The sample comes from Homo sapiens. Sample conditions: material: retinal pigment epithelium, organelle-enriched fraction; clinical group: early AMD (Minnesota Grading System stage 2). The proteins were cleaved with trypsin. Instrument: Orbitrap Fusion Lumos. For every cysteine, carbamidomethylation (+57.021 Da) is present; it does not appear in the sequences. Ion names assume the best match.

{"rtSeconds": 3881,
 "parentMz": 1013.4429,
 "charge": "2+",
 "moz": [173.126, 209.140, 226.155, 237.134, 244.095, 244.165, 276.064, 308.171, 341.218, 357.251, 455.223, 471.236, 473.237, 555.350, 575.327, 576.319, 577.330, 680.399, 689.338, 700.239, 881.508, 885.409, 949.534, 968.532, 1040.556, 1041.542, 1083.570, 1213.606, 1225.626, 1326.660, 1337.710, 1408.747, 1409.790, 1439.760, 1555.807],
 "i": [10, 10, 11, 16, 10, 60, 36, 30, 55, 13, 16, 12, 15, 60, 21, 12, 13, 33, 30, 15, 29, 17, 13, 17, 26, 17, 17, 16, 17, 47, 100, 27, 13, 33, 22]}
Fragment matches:
- 244.165: y2 +PK
- 357.251: y3 +L
- 555.350: y5 +PT
- 881.508: y8 +PTQ
- 968.532: y9 +S
- 1083.570: y10 +D
- 1326.660: y12 +NE
- 276.064: b2 +DC
- 700.239: b5 +FNY
- 226.155: y2-H2O
Putative peptide: DCFNYNEDSPTQPTLPK
Confidence: very strong
Alternatives: -
Explained intensity: 34%
Taxon: Homo sapiens
Neutral mass: 2024.871 Da
Probably mixed in: VHAYFAPVTPPTAVAGSGQR (2+, m/z 1013.53): b2 237.134, b3 308.171, b4 471.236, b6 689.338, y14 1337.710, y15 1408.747